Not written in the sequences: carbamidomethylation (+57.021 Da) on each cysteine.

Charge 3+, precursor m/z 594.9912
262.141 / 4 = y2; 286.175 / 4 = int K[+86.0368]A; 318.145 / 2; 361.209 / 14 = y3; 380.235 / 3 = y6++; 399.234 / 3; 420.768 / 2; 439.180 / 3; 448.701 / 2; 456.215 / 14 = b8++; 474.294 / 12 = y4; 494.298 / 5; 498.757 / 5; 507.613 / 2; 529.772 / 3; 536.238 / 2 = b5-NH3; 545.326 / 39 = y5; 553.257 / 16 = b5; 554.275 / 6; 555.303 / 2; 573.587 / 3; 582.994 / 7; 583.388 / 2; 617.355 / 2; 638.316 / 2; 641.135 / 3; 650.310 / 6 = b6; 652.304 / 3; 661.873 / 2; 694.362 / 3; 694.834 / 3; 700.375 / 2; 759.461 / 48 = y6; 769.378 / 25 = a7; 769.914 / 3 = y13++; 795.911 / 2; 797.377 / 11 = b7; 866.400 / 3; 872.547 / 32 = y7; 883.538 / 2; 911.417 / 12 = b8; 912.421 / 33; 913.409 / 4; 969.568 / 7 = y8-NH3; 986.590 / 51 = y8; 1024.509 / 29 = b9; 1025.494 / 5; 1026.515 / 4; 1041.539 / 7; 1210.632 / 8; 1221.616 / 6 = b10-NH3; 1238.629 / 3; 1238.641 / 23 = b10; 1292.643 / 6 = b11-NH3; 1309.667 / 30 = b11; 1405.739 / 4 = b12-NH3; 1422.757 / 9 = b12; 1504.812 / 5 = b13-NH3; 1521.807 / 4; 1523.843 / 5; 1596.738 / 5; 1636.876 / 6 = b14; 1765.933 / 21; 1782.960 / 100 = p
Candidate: MIHGNPFNLK[+86.0368]ALVDK
Confidence: 90%
PTMs: hydroxyisobutyrylation on K10
Monoisotopic mass: 1781.9498 Da
Matched intensity: 75%
Bonds covered: 11 of 14
From protein: Glycine N-acyltransferase (Glyat, Q91XE0)
Protein positions: 35-49
Taxon: Mus musculus
Observed mass: 1781.952 Da
Residues the ladder does not order: M1-I2, H3-N5

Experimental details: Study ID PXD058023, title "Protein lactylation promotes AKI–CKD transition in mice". The sample analysed here came from Mus musculus. Conditions of this sample: material: kidney. enzyme=trypsin. The instrument in this experiment was timsTOF Pro. Fragments with a clear isotope pattern were recalculated as singly charged ions.